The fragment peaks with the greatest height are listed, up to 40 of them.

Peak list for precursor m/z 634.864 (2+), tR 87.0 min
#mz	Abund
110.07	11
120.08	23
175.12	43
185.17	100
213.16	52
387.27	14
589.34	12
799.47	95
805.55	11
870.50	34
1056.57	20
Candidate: VLADAPLSDLVR
How sure: 0.99
Formula: C56H97N15O18
Explained intensity: 89%
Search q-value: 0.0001
Order not shown by the fragments: V1-L2, A3-D4, P6-L7, S8-D9, L10-V11
Peak identities:
y1	175.12
a2	185.17
b2	213.16
y3	387.27
y5	589.34
y7	799.47
y8	870.50
y10	1056.57

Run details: Sample source (organism): Microbacterium sp. LEw-1055. The sample: strain: Viu22. The peptides result from digestion with trypsin. Data acquired on Q Exactive HF.